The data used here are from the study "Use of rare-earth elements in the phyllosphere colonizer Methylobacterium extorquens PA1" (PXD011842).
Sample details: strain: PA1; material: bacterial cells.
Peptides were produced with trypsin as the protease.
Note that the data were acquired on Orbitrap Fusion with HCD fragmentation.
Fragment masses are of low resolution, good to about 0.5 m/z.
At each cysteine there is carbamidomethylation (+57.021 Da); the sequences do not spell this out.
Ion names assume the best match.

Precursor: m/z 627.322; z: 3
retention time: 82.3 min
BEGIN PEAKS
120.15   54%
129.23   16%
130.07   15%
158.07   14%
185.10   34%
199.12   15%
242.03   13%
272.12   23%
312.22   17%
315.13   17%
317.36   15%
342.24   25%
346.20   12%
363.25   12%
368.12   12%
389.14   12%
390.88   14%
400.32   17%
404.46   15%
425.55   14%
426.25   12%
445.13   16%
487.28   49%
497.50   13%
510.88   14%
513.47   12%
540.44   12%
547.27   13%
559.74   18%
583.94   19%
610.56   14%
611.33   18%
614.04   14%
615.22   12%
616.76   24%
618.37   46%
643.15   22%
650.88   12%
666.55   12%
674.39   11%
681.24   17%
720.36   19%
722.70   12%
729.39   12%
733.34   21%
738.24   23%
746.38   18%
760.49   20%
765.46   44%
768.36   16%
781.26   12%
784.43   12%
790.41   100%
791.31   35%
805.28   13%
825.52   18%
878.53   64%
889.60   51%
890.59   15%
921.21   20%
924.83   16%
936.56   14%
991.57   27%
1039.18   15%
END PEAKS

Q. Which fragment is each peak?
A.
y(2) +PR: 272.12
y(3) +Q: 400.32
y(4) +S: 487.28
y(5) +M: 618.37
y(6) +D: 733.34
y(7) +G: 790.41
y(8) +V: 889.60
b(6): 611.33
b(8) +PG: 765.46
b(9) +L: 878.53
b(10) +L: 991.57
y(7) isotope: 791.31
y(8) isotope: 890.59

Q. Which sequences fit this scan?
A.
1. APQAGWPGLLVGDMSQPR (prob. 99%)

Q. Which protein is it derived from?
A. Murein DD-endopeptidase, penicillin-insensitive (Modular protein) (TK0001_2441, A0A2N9AP13), residues 114 to 131 (shared; other genes: 1).

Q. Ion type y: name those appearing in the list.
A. y2, y3, y4, y5, y6, y7 and y8.